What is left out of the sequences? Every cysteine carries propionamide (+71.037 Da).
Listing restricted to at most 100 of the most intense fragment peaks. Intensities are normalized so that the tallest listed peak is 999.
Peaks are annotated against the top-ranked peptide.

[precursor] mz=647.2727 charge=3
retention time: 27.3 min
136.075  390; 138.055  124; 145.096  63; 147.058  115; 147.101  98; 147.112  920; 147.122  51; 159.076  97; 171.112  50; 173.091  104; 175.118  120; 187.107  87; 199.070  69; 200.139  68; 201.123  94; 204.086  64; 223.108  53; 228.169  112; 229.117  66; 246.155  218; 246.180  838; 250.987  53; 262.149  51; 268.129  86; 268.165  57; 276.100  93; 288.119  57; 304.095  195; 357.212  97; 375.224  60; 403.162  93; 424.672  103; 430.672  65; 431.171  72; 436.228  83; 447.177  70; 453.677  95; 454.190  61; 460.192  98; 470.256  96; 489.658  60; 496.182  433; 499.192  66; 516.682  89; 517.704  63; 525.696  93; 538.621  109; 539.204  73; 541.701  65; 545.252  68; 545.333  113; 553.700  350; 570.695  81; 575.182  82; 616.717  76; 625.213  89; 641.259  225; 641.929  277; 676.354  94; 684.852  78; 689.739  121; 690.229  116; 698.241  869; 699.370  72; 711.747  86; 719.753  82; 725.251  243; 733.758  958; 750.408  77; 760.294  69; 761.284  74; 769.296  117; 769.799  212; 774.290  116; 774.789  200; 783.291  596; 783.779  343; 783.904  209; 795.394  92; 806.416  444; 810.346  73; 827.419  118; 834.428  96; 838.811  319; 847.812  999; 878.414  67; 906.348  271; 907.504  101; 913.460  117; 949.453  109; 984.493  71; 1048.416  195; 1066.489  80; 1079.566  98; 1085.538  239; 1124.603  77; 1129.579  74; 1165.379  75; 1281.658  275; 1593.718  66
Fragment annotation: 147.112 [y1] | 246.180 [y2] | 375.224 [y3] | 545.333 [y5] | 834.428 [y8] | 949.453 [y9] | 304.095 [b2] | 403.162 [b3] | 496.182 [b8(2+)] | 553.700 [b9(2+)] | 698.241 [b12(2+)] | 733.758 [b13(2+)] | 783.291 [b14(2+)] | 847.812 [b15(2+)] | 228.169 [y2-H2O] | 357.212 [y3-H2O] | 810.346 [y15-NH3(2+)] | 725.251 [b13-NH3(2+)] | 774.290 [b14-H2O(2+)] | 774.789 [b14-NH3(2+)] | 838.811 [b15-H2O(2+)] | 147.058 [a1] | 276.100 [a2] | 641.259 [prec-H2O(3+)] | 171.112 [internal GI] | 201.123 [internal EV-CO] | 229.117 [internal EV] | 436.228 [internal QHGI]
Matches:
  CEVQHGIDDSSDAVEVK with a calcium ion in place of two protons (+37.947 Da); the site is not settled [90%]
Source protein: Brevican core protein (BCAN, Q96GW7)
Organism: Homo sapiens

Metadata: Species sampled: Homo sapiens. Conditions of this sample: material: brain tissue, Brodmann area 39; extract: sarkosyl-insoluble fraction; clinical group: Pick's disease. Digestion was done with trypsin. Instrument and fragmentation method: Q Exactive HF, HCD.